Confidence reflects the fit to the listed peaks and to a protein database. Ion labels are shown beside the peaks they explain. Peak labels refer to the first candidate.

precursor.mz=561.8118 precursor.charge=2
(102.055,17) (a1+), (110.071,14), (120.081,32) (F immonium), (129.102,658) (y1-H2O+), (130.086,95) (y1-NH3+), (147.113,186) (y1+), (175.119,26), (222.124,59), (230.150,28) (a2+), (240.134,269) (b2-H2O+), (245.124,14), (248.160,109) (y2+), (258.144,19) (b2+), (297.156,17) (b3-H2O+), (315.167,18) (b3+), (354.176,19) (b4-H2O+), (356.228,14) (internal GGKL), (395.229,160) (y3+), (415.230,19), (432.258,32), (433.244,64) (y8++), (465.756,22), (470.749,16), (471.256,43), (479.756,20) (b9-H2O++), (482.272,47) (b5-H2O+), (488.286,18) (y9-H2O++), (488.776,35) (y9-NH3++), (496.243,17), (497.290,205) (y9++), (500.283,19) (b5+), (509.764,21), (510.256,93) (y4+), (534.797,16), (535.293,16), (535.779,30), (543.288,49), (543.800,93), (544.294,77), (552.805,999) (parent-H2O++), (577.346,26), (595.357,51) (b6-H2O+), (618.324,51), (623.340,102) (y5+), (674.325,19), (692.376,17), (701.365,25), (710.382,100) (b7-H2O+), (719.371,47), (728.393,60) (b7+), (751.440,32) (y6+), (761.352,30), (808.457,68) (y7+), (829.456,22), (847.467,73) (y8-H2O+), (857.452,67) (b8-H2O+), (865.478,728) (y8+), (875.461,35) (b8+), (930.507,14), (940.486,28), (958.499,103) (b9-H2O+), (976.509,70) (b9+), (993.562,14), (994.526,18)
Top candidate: EKGGKLDFTK (99%)
Mass error: +0.9 ppm
Bond coverage: 9 of 9
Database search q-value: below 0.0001
Protein: Chaperone protein ClpB (clpB, B2UQD4)

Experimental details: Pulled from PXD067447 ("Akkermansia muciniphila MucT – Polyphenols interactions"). This sample is of Akkermansia muciniphila ATCC BAA-835 origin. The sample: strain: MucT (ATCC BAA-835); material: cells; medium: basal medium; treatment: vehicle control; time: 12 h. The protease used was trypsin. Spectra were acquired by HCD fragmentation; the instrument was Orbitrap Exploris 480.